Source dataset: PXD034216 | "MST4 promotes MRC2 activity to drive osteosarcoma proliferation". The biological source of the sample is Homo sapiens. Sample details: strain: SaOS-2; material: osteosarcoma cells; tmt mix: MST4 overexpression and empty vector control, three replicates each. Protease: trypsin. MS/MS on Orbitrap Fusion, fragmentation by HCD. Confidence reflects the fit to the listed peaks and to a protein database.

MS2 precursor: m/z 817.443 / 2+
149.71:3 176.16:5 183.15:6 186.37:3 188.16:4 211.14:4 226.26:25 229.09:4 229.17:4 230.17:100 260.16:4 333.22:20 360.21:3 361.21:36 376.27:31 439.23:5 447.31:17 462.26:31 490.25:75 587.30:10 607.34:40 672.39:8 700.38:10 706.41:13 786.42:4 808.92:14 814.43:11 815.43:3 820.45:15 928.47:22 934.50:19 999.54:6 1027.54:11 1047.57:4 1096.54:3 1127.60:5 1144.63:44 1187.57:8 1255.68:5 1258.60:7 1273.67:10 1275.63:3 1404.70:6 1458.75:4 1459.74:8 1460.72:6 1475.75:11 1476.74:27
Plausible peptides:
#1 (+229.16)-MEPLNNVC(+57.02)AK(+229.16) [0.99]
Modified residues: a TMT 6/10/11-plex tag on the N-terminus, carbamidomethylation on C8 and a TMT 6/10/11-plex tag on K10; Matched intensity: 82%; Protein's organism: Homo sapiens; Precursor neutral mass: 1632.871 Da; Residues the ladder does not order: none
Peaks accounted for:
| m/z | ion |
|---|---|
| 183.15 | PL-CO internal |
| 211.14 | PL internal |
| 229.09 | NN internal |
| 230.17 | tag ion |
| 333.22 | a1 |
| 361.21 | b1 |
| 376.27 | y1 |
| 439.23 | PLNN internal |
| 447.31 | y2 |
| 462.26 | a2 |
| 490.25 | b2 |
| 587.30 | b3 |
| 607.34 | y3 |
| 672.39 | a4 |
| 700.38 | b4 |
| 706.41 | y4 |
| 808.92 | precursor-NH3 2+ |
| 814.43 | b5 |
| 820.45 | y5 |
| 928.47 | b6 |
| 934.50 | y6 |
| 999.54 | a7 |
| 1027.54 | b7 |
| 1047.57 | y7 |
| 1127.60 | y8-NH3 |
| 1144.63 | y8 |
| 1187.57 | b8 |
| 1255.68 | y9-H2O |
| 1258.60 | b9 |
| 1273.67 | y9 |